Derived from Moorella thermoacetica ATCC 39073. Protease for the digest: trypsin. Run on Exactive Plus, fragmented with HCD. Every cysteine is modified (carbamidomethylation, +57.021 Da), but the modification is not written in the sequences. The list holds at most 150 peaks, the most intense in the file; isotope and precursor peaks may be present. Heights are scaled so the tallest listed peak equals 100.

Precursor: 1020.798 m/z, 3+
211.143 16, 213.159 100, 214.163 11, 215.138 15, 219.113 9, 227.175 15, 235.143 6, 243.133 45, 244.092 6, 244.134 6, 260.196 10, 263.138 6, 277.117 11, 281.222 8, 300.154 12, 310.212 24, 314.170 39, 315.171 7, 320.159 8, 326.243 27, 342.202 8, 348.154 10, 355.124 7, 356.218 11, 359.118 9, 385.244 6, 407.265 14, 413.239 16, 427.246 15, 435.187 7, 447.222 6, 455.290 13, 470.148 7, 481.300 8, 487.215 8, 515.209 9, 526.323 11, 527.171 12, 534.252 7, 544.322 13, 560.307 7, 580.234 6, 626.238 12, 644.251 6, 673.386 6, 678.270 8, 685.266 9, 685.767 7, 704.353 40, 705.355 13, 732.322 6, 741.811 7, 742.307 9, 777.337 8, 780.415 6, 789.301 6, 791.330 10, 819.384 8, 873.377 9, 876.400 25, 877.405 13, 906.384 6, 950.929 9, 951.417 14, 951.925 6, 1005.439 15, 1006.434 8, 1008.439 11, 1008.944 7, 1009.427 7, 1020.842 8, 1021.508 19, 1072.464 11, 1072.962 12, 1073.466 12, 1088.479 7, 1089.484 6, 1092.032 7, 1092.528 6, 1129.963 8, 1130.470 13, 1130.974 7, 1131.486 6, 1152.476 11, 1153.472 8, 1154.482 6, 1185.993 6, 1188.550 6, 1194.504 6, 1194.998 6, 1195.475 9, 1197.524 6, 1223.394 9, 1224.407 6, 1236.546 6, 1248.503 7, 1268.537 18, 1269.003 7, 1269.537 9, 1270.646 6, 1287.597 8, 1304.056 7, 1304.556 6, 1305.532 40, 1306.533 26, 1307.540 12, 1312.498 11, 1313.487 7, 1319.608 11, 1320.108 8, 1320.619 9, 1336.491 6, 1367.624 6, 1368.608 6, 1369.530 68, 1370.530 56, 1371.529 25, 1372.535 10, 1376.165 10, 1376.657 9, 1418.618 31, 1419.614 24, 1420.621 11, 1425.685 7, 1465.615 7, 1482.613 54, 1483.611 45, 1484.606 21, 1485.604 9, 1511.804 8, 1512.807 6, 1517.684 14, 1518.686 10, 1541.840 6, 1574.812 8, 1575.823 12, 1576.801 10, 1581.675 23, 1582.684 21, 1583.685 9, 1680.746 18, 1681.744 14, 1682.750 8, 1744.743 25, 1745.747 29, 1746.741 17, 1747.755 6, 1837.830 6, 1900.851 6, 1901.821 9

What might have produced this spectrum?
{"VLLEAFEDGADGVYVLGCM[+15.9949]EGDCHFLK": 0.99}

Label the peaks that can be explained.
260.196 -> y2+ | 407.265 -> y3+ | 544.322 -> y4+ | 704.353 -> y5+ | 819.384 -> y6+ | 876.400 -> y7+ | 1005.439 -> y8+ | 1152.476 -> y9+ | 1312.498 -> y10+ | 1369.530 -> y11+ | 685.266 -> y11++ | 1482.613 -> y12+ | 741.811 -> y12++ | 1581.675 -> y13+ | 1744.743 -> y14+ | 1900.851 -> y16+ | 950.929 -> y16++ | 1008.439 -> y17++ | 1072.464 -> y19++ | 1129.963 -> y20++ | 1194.504 -> y21++ | 213.159 -> b2+ | 326.243 -> b3+ | 455.290 -> b4+ | 526.323 -> b5+ | 673.386 -> b6+ | 1088.479 -> y9-CH4SO+ | 1248.503 -> y10-CH4SO+ | 1305.532 -> y11-CH4SO+ | 1418.618 -> y12-CH4SO+ | 1517.684 -> y13-CH4SO+ | 1680.746 -> y14-CH4SO+ | 1185.993 -> y21-NH3++ | 215.138 -> int. LE-CO | 219.113 -> int. AF | 227.175 -> int. LL | 235.143 -> int. VY-CO | 243.133 -> int. LE | 244.092 -> int. DGA | 263.138 -> int. VY | 277.117 -> int. FE | 314.170 -> int. LEA | 320.159 -> int. GVY | 348.154 -> int. EAF | 356.218 -> int. LLE | 359.118 -> int. DGAD | 435.187 -> int. DGVY | 214.163 -> b2+ isotope | 244.134 -> int. LE isotope | 315.171 -> int. LEA isotope | 685.767 -> y11++ isotope | 705.355 -> y5+ isotope | 742.307 -> y12++ isotope | 877.405 -> y7+ isotope | 1006.434 -> y8+ isotope | 1008.944 -> y17++ isotope | 1072.962 -> y19++ isotope | 1073.466 -> y19++ 2nd isotope | 1089.484 -> y9-CH4SO+ isotope | 1130.470 -> y20++ isotope | 1130.974 -> y20++ 2nd isotope | 1153.472 -> y9+ isotope | 1154.482 -> y9+ 2nd isotope | 1194.998 -> y21++ isotope | 1306.533 -> y11-CH4SO+ isotope | 1307.540 -> y11-CH4SO+ 2nd isotope | 1370.530 -> y11+ isotope | 1371.529 -> y11+ 2nd isotope | 1372.535 -> y11+ 3rd isotope | 1419.614 -> y12-CH4SO+ isotope | 1420.621 -> y12-CH4SO+ 2nd isotope | 1483.611 -> y12+ isotope | 1484.606 -> y12+ 2nd isotope | 1485.604 -> y12+ 3rd isotope | 1518.686 -> y13-CH4SO+ isotope | 1582.684 -> y13+ isotope | 1583.685 -> y13+ 2nd isotope | 1681.744 -> y14-CH4SO+ isotope | 1682.750 -> y14-CH4SO+ 2nd isotope | 1745.747 -> y14+ isotope | 1746.741 -> y14+ 2nd isotope | 1747.755 -> y14+ 3rd isotope